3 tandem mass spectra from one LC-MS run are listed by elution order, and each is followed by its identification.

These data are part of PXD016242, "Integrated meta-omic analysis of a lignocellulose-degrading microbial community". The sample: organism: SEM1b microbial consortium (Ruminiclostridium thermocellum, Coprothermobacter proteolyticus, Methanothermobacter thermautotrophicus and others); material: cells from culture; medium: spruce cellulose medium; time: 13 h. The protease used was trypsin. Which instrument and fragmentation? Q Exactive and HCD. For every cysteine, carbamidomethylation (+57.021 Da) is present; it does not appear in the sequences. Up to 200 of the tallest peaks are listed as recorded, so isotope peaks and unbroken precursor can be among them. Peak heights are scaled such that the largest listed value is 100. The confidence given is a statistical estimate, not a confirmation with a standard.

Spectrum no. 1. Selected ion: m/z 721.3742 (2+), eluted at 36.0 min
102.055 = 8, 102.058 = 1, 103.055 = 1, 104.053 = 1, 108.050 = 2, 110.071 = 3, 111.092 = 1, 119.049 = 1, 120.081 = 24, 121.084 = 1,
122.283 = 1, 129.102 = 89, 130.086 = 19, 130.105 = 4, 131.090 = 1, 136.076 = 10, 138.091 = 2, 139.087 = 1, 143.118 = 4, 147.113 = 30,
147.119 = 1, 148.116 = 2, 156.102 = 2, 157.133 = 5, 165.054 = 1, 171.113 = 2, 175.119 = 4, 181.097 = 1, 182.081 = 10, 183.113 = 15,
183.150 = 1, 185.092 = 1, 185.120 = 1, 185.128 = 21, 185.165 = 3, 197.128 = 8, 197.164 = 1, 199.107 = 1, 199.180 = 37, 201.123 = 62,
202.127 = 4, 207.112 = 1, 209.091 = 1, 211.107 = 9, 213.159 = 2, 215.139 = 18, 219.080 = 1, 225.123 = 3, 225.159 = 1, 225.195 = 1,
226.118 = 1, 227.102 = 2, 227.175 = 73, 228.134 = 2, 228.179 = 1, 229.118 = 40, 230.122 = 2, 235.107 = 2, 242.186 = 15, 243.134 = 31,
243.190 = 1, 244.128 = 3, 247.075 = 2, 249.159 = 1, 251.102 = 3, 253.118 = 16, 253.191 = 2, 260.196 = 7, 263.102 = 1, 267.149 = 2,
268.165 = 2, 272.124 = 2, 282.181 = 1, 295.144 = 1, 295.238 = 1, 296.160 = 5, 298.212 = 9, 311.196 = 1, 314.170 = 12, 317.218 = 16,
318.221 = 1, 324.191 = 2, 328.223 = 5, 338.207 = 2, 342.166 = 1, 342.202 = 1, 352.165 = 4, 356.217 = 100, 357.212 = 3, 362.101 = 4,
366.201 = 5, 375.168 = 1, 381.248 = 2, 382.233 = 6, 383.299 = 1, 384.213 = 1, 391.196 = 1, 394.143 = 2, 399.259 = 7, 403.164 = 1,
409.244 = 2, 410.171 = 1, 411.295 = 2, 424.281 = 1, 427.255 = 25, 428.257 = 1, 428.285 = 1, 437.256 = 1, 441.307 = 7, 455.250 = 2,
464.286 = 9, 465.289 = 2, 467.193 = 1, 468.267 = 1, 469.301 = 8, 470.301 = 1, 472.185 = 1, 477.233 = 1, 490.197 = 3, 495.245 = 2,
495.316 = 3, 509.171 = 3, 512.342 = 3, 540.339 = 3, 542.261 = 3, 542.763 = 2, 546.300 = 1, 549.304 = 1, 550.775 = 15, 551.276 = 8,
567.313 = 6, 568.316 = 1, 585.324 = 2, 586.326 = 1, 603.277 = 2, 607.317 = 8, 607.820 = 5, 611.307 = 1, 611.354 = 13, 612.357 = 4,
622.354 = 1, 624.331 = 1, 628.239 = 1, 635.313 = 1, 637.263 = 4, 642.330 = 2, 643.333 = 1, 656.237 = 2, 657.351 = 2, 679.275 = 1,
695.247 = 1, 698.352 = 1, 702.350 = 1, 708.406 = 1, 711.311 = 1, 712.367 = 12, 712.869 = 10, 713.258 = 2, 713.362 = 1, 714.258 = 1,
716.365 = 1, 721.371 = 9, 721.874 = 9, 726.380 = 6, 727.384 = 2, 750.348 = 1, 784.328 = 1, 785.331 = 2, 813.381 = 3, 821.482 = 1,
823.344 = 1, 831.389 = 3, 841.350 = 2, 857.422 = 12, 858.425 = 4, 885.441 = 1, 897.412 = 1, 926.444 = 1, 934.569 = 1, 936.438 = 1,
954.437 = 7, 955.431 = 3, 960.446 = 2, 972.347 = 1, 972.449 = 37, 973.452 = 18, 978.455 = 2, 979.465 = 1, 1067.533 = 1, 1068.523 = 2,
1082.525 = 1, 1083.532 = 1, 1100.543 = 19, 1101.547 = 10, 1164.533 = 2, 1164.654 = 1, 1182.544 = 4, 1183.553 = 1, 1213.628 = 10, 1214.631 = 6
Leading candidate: EVLKDMDFFGIK
How sure: firm, 99%
Ion assignments: a1 (102.06), Imm-M (104.05), Imm-F (120.08), Imm-F iso1 (121.08), y1-H2O (129.10), y1-NH3 (130.09), y1-H2O iso1 (130.11), y1-NH3 iso1 (131.09), y1 (147.11), y1 iso1 (148.12), a2 (201.12), a2 iso1 (202.13), b2-H2O (211.11), b2 (229.12), b2 iso1 (230.12), y2-H2O (242.19), y2-H2O iso1 (243.19), y2 (260.20), y3 (317.22), y3 iso1 (318.22), b3-H2O (324.19), b3 (342.20), int FFG (352.17), int LKD (357.21), int DMD (362.10), int KDM (375.17), int MDF (394.14), int DFF (410.17), y4 (464.29), y4 iso1 (465.29), int DFFG (467.19), int KDMD (490.20), int DMDF (509.17), y9-NH3++ (542.26), y9-NH3++ iso1 (542.76), y9++ (550.78), y9++ iso1 (551.28), b5-H2O (567.31), b5-H2O iso1 (568.32), b5 (585.32), b5 iso1 (586.33), y10++ (607.32), y10++ iso1 (607.82), y5 (611.35), y5 iso1 (612.36), b6-H2O (698.35), p-H2O++ (712.37), p-H2O++ iso1 (712.87), b6 (716.37), p++ (721.37), p++ iso1 (721.87), y6 (726.38), y6 iso1 (727.38), b7-H2O (813.38), b7 (831.39), y7 (857.42), y7 iso1 (858.43), y8-H2O (954.44), b8-H2O (960.45), y8 (972.45), y8 iso1 (973.45), b8 (978.46), b8 iso1 (979.47), y9-H2O (1082.53), y9-H2O iso1 (1083.53), y9 (1100.54), y9 iso1 (1101.55), b10-H2O (1164.53), b10 (1182.54), b10 iso1 (1183.55), y10 (1213.63), y10 iso1 (1214.63)

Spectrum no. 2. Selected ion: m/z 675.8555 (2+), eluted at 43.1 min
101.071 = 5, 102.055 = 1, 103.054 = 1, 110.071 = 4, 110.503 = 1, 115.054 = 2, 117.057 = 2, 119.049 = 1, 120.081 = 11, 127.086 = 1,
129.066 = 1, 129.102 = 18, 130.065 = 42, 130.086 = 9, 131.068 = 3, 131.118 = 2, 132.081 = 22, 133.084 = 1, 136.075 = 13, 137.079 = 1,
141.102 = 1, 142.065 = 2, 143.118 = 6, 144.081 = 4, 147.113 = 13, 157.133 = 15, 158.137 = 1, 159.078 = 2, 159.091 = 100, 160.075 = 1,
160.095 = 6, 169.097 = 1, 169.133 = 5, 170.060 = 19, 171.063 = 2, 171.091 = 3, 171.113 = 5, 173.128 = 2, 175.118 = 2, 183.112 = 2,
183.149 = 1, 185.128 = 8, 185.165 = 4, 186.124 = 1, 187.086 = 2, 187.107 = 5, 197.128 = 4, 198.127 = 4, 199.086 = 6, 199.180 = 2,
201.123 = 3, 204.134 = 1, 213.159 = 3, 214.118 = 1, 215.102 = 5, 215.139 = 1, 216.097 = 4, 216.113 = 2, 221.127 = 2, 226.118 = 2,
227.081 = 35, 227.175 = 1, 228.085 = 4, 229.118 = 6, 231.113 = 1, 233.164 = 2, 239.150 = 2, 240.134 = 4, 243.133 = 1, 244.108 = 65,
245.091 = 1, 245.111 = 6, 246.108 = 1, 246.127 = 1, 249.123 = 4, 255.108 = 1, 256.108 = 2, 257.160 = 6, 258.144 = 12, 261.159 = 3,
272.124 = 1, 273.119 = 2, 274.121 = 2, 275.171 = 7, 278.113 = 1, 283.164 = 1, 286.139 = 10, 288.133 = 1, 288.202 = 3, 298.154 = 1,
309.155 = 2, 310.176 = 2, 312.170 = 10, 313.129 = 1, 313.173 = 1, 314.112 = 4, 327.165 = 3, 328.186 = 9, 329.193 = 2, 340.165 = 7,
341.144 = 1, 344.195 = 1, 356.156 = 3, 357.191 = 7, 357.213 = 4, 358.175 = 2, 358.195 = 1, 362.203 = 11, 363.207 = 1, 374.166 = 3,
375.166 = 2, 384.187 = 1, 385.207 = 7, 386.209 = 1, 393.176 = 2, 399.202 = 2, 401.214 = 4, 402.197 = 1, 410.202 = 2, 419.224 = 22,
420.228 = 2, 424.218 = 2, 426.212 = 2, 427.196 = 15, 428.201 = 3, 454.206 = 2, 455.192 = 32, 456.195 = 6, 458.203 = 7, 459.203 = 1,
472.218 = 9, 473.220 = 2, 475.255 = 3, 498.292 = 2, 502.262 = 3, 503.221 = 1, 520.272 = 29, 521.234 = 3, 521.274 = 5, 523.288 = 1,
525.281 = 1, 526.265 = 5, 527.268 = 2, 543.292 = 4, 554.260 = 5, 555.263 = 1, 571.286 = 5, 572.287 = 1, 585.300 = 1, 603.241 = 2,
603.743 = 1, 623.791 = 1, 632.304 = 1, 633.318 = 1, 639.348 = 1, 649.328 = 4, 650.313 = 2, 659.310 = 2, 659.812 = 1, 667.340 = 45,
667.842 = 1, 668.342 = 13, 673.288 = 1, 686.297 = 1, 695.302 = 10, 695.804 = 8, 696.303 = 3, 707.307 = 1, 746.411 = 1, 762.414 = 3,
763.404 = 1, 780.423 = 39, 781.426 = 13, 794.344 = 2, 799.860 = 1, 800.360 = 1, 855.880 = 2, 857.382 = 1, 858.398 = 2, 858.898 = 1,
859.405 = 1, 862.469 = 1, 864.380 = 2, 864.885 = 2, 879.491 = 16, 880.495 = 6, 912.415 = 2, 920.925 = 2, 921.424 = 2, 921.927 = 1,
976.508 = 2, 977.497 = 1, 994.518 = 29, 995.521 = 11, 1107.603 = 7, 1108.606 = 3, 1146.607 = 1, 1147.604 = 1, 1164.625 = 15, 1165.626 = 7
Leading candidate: WGIDVIFTGSQK
How sure: firm, 99%
Ion assignments: Imm-Q (101.07), Imm-F (120.08), y1-H2O (129.10), y1-NH3 (130.09), int GI-CO (143.12), y1 (147.11), int TG (159.08), Imm-W (159.09), Imm-W iso1 (160.10), int GI (171.11), int VI-CO (185.17), int DV-CO (187.11), int ID-CO (201.12), int VI (213.16), int DV (215.10), int SQ (216.10), a2 (216.11), int FT-CO (221.13), int ID (229.12), int FT-H2O (231.11), int IF-CO (233.16), b2 (244.11), b2 iso1 (245.11), int TGS (246.11), int FT (249.12), int GSQ-H2O (255.11), y2-H2O (257.16), y2-NH3 (258.14), int IF (261.16), int GSQ (273.12), y2 (275.17), int GID (286.14), int IDV (328.19), int IDV iso1 (329.19), y3-H2O (344.20), b3 (357.19), b3 iso1 (358.20), y3 (362.20), y3 iso1 (363.21), int TGSQ (374.17), int GIDV (385.21), int GIDV iso1 (386.21), int FTGS (393.18), y4-H2O (401.21), y4-NH3 (402.20), y4 (419.22), y4 iso1 (420.23), b4-H2O (454.21), b4 (472.22), b4 iso1 (473.22), int DVIF (475.26), y5-H2O (502.26), y5 (520.27), y5 iso1 (521.27), a5 (543.29), b5 (571.29), b5 iso1 (572.29), y6-H2O (649.33), y6-NH3 (650.31), y6 (667.34), y6 iso1 (668.34), y7-H2O (762.41), y7-NH3 (763.40), y7 (780.42), y7 iso1 (781.43), y8-NH3 (862.47), y8 (879.49), y8 iso1 (880.50), y9-H2O (976.51), y9-NH3 (977.50), y9 (994.52), y9 iso1 (995.52), y10 (1107.60), y10 iso1 (1108.61), y11-H2O (1146.61), y11-NH3 (1147.60), y11 (1164.63), y11 iso1 (1165.63)

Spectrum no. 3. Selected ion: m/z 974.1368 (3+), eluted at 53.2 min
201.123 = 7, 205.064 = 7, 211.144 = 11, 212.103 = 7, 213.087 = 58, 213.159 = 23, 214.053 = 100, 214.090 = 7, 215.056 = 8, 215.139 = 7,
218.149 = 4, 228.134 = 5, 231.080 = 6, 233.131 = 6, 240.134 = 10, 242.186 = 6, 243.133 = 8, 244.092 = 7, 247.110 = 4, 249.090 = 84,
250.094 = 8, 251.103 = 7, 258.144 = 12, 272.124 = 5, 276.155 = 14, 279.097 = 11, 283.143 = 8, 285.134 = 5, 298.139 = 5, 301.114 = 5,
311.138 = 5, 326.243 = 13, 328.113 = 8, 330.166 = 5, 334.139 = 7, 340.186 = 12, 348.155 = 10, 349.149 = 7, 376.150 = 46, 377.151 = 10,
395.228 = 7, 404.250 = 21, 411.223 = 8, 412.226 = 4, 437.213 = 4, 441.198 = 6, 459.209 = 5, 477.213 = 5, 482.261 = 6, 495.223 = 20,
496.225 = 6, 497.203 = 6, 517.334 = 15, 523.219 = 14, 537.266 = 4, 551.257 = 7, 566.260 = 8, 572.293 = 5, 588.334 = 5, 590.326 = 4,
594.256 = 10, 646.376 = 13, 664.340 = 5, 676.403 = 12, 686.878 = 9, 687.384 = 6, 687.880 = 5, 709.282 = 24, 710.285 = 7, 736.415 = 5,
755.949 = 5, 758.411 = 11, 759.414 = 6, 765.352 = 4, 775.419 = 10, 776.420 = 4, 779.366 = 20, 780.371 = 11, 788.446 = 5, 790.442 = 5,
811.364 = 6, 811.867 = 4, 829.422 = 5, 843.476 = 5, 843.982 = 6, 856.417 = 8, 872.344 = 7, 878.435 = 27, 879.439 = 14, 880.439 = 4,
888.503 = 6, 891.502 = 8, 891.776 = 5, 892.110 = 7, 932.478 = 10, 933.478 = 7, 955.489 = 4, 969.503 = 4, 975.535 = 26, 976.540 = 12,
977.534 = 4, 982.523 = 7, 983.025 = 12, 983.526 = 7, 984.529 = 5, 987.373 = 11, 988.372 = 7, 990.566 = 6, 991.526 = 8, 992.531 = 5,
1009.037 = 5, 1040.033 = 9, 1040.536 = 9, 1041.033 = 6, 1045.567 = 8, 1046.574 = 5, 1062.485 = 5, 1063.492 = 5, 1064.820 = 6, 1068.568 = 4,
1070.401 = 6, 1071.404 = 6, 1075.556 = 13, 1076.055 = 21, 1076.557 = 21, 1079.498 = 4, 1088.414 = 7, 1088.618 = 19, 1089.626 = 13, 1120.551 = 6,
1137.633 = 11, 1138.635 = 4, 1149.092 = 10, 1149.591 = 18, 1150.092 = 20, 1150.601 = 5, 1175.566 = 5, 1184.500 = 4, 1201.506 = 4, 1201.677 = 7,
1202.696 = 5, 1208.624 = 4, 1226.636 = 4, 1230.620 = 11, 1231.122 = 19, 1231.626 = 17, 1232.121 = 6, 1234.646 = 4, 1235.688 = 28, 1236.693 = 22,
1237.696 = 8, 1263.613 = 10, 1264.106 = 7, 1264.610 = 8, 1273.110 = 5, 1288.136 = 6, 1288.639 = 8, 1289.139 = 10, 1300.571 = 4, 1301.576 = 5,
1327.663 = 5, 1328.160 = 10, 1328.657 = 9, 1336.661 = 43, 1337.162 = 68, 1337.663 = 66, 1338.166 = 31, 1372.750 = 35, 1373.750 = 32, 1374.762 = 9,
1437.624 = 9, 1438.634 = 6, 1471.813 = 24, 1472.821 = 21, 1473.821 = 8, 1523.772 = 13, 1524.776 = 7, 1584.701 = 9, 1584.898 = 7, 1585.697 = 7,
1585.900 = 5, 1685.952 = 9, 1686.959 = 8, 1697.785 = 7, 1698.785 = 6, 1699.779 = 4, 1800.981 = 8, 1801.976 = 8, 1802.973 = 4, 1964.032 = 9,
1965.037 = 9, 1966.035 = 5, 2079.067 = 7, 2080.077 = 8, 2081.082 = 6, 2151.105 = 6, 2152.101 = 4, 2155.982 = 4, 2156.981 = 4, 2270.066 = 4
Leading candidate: TM[Oxidation]PDYFADYDTIVHFISLEELKEK
How sure: firm, 99%
Ion assignments: b2-H2O (231.08), b2 (249.09), b2 iso1 (250.09), y2-H2O (258.14), y2 (276.16), int DTI (330.17), int FAD (334.14), int PDY (376.15), int PDY iso1 (377.15), y3 (404.25), int SLEE (459.21), int DYFA (497.20), y4 (517.33), int PDYF (523.22), int PDYFA (594.26), y5 (646.38), y11++ (686.88), y11++ iso1 (687.38), y11++ iso2 (687.88), int PDYFAD (709.28), int PDYFAD iso1 (710.29), y12++ (736.42), y6 (775.42), y6 iso1 (776.42), y14++ (843.48), y14++ iso1 (843.98), y7 (888.50), y16++ (982.52), y16++ iso1 (983.03), y16++ iso2 (983.53), y17++ (1040.03), y17++ iso1 (1040.54), y17++ iso2 (1041.03), y18++ (1075.56), y18++ iso1 (1076.06), y18++ iso2 (1076.56), y9 (1088.62), y9 iso1 (1089.63), y19++ (1149.09), y19++ iso1 (1149.59), y19++ iso2 (1150.09), y19++ iso3 (1150.60), y20++ (1230.62), y20++ iso1 (1231.12), y20++ iso2 (1231.63), y20++ iso3 (1232.12), y10 (1235.69), y21++ (1288.14), y21++ iso1 (1288.64), y21++ iso2 (1289.14), y22-H2O++ (1327.66), y22-H2O++ iso1 (1328.16), y22-H2O++ iso2 (1328.66), y22++ (1336.66), y22++ iso1 (1337.16), y22++ iso2 (1337.66), y22++ iso3 (1338.17), y11 (1372.75), y11 iso1 (1373.75), y11 iso2 (1374.76), y12 (1471.81), y12 iso1 (1472.82), y12 iso2 (1473.82), y13 (1584.90), y13 iso1 (1585.90), y14 (1685.95), y14 iso1 (1686.96), y15 (1800.98), y16 (1964.03), y16 iso1 (1965.04), y16 iso2 (1966.04), y17 (2079.07), y17 iso1 (2080.08), y17 iso2 (2081.08)
Probably mixed in: VLLVGDDVFVTNPAIFTK, 2+, precursor 974.54. Ions: b2 (213.16), b3 (326.24), y3 (395.23), y6 (676.40), y7 (790.44), y9 (990.57), y10 (1137.63), y11 (1236.69), y14 (1523.77), b17 (1801.98)